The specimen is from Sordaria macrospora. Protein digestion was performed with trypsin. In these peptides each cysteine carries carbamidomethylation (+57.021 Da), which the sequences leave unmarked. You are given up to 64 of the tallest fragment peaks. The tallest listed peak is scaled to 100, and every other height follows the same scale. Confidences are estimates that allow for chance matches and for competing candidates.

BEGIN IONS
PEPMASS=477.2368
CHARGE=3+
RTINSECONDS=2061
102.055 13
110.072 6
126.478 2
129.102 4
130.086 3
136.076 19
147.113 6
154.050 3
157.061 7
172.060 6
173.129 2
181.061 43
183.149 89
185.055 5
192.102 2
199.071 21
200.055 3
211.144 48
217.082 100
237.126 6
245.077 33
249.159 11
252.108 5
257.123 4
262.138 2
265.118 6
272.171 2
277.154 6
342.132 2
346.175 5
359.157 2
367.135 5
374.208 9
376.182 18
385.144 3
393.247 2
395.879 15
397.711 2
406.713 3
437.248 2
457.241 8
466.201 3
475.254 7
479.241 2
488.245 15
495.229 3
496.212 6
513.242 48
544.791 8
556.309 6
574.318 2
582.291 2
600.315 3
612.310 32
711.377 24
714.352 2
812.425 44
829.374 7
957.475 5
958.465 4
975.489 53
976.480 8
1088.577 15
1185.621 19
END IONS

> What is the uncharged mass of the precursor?
1428.689 Da, where the mass equals 3 times (m/z − 1.00728).

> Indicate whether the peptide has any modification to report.
No, nothing to report.

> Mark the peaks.
y1+ = 147.113 | y2+ = 262.138 | y3+ = 376.182 | y4+ = 513.242 | y4++ = 257.123 | y5+ = 612.310 | y6+ = 711.377 | y7+ = 812.425 | y7++ = 406.713 | y8+ = 975.489 | y8++ = 488.245 | y9+ = 1088.577 | y9++ = 544.791 | y10+ = 1185.621 | y10+++ = 395.879 | b2+ = 245.077 | b3+ = 342.132 | y1-H2O+ = 129.102 | y1-NH3+ = 130.086 | y3-NH3+ = 359.157 | y4-H2O+ = 495.229 | y4-NH3+ = 496.212 | y7-H2O++ = 397.711 | y8-H2O+ = 957.475 | y8-NH3+ = 958.465 | y8-H2O++ = 479.241 | a2+ = 217.082 | internal-PL-CO = 183.149 | internal-PL = 211.144 | internal-LY-CO = 249.159 | internal-HN = 252.108 | internal-YT = 265.118 | internal-LY = 277.154 | internal-HND = 367.135 | internal-PLY = 374.208 | internal-TVVH = 437.248 | internal-VHND = 466.201 | internal-PLYT = 475.254 | E immonium = 102.055 | H immonium = 110.072 | Y immonium = 136.076

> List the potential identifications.
DEPLYTVVHNDK
Assignment confidence: high